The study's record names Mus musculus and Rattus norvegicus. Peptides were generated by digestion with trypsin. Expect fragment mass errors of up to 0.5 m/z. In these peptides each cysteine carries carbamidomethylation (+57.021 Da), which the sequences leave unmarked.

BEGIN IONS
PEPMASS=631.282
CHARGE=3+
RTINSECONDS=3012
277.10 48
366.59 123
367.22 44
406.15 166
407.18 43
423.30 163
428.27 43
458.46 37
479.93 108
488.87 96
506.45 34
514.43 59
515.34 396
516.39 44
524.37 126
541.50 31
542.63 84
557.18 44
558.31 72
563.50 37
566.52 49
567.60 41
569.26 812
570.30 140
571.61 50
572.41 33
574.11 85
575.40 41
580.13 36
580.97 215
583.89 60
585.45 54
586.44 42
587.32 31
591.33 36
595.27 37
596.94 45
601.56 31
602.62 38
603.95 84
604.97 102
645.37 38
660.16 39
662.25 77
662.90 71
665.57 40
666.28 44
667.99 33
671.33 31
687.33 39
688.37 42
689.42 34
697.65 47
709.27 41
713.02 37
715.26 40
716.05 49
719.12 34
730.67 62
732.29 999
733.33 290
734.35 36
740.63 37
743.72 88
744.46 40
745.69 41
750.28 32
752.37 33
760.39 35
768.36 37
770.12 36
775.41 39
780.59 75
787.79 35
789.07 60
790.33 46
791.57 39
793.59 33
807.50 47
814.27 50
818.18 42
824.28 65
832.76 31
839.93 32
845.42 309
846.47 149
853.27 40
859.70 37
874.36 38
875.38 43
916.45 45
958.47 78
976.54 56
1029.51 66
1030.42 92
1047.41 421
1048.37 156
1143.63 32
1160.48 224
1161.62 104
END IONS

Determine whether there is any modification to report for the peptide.
No reportable modification.

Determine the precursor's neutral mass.
Computed: 1890.824 Da. Method: (m/z − 1.00728) × 3.

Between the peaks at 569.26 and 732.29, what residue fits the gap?
They sit 163.03 apart, and that matches tyrosine (Y) (residue mass 163.06).

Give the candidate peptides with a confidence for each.
#1 MNSLQADDTAIYYCAR | 99%

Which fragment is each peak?
366.59: y(5)^2+
406.15: y(3)
407.18: y(3) M+1
423.30: y(6)^2+
479.93: b(9)-H2O^2+
488.87: b(9)^2+
515.34: b(10)-H2O^2+
524.37: b(10)^2+
569.26: y(4)
570.30: y(4) M+1
574.11: b(5)
580.97: b(11)^2+
645.37: b(6)
732.29: y(5)
733.33: y(5) M+1
743.72: b(13)^2+
760.39: b(7)
845.42: y(6)
846.47: y(6) M+1
875.38: b(8)
916.45: y(7)
1030.42: b(10)-NH3
1047.41: b(10)
1048.37: b(10) M+1
1160.48: b(11)
1161.62: b(11) M+1

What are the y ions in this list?
y3, y4, y5, y6 and y7.

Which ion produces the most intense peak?
mz=732.29; ion=y(5); description=the last 5 residues (YYCAR), charge 1+